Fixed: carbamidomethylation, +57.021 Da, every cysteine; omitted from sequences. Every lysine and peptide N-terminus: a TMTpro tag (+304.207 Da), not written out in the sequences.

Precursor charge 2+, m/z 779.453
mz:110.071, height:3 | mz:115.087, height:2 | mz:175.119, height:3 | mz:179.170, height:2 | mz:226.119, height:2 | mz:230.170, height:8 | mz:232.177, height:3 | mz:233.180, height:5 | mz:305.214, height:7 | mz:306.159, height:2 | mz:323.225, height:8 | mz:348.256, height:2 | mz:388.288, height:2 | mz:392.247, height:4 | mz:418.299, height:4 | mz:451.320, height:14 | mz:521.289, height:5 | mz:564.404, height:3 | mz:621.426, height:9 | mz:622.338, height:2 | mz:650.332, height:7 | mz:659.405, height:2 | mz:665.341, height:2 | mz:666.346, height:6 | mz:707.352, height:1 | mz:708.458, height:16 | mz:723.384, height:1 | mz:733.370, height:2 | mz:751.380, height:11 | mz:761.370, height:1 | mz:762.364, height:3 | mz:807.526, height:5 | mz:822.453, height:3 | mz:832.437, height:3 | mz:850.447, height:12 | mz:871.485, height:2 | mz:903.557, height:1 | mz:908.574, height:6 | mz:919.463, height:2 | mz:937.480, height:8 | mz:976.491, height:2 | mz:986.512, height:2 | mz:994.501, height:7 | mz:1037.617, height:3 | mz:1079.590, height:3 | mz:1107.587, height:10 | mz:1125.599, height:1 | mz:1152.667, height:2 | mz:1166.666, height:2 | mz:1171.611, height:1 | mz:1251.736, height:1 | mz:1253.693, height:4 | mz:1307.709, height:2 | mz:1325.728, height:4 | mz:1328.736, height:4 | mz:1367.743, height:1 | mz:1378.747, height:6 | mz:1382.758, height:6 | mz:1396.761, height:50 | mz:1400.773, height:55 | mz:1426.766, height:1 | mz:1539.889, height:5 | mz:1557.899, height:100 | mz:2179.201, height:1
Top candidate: SEETVSGLK
Assignment confidence: 0.99
Other possibilities: -
Modifications: only the fixed ones | Formula: C55[13C]14H118N12[15N]4O23 | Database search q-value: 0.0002
Annotation: 305.214 whole tag; 392.247 b1; 451.320 y1; 521.289 b2; 564.404 y2; 621.426 y3; 622.338 a3; 650.332 b3; 708.458 y4; 723.384 a4; 733.370 b4-H2O; 751.380 b4; 807.526 y5; 822.453 a5; 832.437 b5-H2O; 850.447 b5; 908.574 y6; 919.463 b6-H2O; 937.480 b6; 976.491 b7-H2O; 994.501 b7; 1037.617 y7; 1079.590 a8; 1107.587 b8; 1166.666 y8; 1557.899 precursor

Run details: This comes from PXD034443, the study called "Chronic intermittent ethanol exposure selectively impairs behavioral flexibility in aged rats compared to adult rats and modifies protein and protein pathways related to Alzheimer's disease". The sample material stems from Rattus norvegicus. Experimental condition: material: hippocampus; time: aged (70 weeks old at start); tmt mix: ethanol gavage and water gavage rats; fraction: 21. The digest was prepared with trypsin. Instrument: Q Exactive HF.